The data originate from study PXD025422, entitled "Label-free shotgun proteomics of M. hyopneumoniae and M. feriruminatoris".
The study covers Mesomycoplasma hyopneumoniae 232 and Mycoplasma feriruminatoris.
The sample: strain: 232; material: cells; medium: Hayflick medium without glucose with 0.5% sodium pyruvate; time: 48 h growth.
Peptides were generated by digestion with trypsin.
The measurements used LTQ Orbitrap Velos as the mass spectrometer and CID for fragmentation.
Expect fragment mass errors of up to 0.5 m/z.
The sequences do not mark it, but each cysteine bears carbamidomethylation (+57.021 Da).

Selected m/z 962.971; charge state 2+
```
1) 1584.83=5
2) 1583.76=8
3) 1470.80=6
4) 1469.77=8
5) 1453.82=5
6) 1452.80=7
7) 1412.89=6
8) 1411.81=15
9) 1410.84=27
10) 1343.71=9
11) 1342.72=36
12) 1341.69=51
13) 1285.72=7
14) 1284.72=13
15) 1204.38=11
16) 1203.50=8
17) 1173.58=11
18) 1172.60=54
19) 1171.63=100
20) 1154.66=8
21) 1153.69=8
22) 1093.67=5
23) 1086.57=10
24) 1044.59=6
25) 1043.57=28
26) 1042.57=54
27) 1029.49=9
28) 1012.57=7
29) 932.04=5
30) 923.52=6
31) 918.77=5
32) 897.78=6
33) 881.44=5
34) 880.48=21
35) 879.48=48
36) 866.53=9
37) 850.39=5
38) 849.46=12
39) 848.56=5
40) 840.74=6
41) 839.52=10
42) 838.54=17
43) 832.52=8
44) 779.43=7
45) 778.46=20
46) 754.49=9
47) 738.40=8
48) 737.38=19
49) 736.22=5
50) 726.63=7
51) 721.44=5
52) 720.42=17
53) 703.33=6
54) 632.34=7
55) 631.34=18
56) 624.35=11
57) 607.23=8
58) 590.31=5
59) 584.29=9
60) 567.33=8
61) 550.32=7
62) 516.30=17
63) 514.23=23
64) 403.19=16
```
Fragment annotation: {"403.19": "y4", "516.30": "y5", "631.34": "y6", "778.46": "y7", "879.48": "y8", "1042.57": "y9", "1171.63": "y10", "1284.72": "y11", "1341.69": "y12", "1469.77": "y13", "1583.76": "y14", "849.46": "y15++", "584.29": "b5", "754.49": "b7", "1452.80": "y13-NH3", "567.33": "b5-NH3", "624.35": "b6-NH3", "737.38": "b7-NH3", "1029.49": "b9-NH3", "632.34": "y6 isotope", "738.40": "b7-NH3 isotope", "779.43": "y7 isotope", "880.48": "y8 isotope", "1043.57": "y9 isotope", "1172.60": "y10 isotope", "1285.72": "y11 isotope", "1342.72": "y12 isotope", "1453.82": "y13-NH3 isotope", "1470.80": "y13 isotope", "1584.83": "y14 isotope"}
Leading candidate: INNNQGIEYTFDIANAK 99%
Modifications: none; Formula: C84H129N23O29; Intensity explained: 67%; Cleavages seen: 12 of 16; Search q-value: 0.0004; Protein match: P146 adhesin like-protein, p97 paralog (p146, Q5ZZM3); Protein's organism: Mesomycoplasma hyopneumoniae; Residues whose order the peaks leave open: I1-N2, A14-K17